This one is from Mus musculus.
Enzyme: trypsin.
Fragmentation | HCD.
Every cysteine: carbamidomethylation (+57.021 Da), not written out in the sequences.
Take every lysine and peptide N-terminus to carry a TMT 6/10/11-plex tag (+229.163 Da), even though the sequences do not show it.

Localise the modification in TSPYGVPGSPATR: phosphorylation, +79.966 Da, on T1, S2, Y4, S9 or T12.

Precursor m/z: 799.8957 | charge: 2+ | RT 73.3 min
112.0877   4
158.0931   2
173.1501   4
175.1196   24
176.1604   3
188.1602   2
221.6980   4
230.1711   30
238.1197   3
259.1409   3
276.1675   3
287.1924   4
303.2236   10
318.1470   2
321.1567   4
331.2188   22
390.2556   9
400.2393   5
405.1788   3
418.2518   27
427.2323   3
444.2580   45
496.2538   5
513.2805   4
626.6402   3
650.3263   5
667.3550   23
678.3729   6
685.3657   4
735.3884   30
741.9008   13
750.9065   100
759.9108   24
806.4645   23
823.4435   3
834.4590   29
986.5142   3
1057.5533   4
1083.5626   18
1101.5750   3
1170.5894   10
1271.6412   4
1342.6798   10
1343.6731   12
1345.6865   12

Position of the modification: S9. Written out: TSPYGVPGS(ph)PATR. Ion evidence (y2 at 276.1675 and y4 at 444.2580) fits S9, not T12. When tested against b4 at 678.3729, b5 at 735.3884 and b6 at 834.4590, the placement at S9 holds and the placement at Y4 does not. Agreement with b2 at 418.2518, b5 at 735.3884 and b6 at 834.4590 is found for S9 but not for S2.

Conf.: very strong
Marked peaks: 750.91 -> p-H3PO4^2; 444.26 -> y4; 230.17 -> cleaved tag; 735.39 -> b5; 834.46 -> b6; 418.25 -> b2; 175.12 -> y1; 806.46 -> a6; 667.36 -> y7-H3PO4; 331.22 -> b1; 1083.56 -> y11-H3PO4; 303.22 -> a1; 1170.59 -> y12-H3PO4; 390.26 -> a2; 678.37 -> b4; 400.24 -> b2-H2O; 112.09 -> R-NH3 immonium; 1057.55 -> b9-H3PO4; 513.28 -> y5-H3PO4; 276.17 -> y2; 823.44 -> y9-H3PO4; 405.18 -> int(SPYG); 427.23 -> y4-NH3; 259.14 -> y2-NH3; 986.51 -> y10-H3PO4; 318.15 -> int(PYG); 158.09 -> y1-NH3